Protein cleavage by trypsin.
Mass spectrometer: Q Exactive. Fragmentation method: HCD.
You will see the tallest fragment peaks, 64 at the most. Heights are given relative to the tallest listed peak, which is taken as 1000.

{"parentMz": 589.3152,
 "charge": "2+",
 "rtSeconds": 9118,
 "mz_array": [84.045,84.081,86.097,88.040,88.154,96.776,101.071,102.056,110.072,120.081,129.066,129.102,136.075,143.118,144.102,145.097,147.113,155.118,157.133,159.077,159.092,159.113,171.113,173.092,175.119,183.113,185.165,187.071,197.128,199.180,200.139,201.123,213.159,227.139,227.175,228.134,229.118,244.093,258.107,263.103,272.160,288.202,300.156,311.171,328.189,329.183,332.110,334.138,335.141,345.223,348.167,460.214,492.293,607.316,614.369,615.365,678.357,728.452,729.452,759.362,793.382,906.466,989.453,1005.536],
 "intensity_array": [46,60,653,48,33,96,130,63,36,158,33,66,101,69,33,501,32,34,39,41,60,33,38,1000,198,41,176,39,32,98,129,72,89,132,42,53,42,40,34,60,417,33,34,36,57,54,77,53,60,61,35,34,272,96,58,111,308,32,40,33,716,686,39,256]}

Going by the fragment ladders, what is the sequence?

Precursor (2+) at m/z 589.3152: neutral mass 1176.616 Da.

In the y series, reading runs from the C-terminus and begins at water plus a proton (19.018):
y1 175.119: +156.101 = R
y2 288.202: +113.083 = L/I
y3 345.223: +57.021 = G
y4 492.293: +147.070 = F
y5 607.316: +115.023 = D
y6 678.357: +71.041 = A
y7 793.382: +115.025 = D
y8 906.466: +113.084 = L/I
y9 1005.536: +99.070 = V
Remainder from the last y ion to MH+: 172.09 = possibly A + T (order not shown)

b-ion ladder, read starting at the N-terminus, from a single proton (1.007):
b2 173.092: +172.085 = possibly A + T (order not shown)
b3 272.160: +99.068 = V

From these steps alone: [172.085]VLDADFGLR. L is written for L/I.

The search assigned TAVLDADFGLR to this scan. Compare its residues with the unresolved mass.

TA accounts for the 172.085 gap (calc. 172.085).
Calculated mass 1176.614 Da; observed 1176.616 Da.

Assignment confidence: 0.99
Fragment annotation:
  175.119 y1
  288.202 y2
  345.223 y3
  492.293 y4
  607.316 y5
  678.357 y6
  793.382 y7
  906.466 y8
  1005.536 y9
  173.092 b2
  272.160 b3
  145.097 a2
  143.118 int AV-CO
  159.077 int DA-CO
  171.113 int AV
  185.165 int VL-CO
  187.071 int DA
  201.123 int LD-CO
  213.159 int VL
  229.118 int LD
  263.103 int DF
  300.156 int LDA
  328.189 int VLD
  334.138 int ADF
  86.097 immonium L/I
  88.040 immonium D
  120.081 immonium F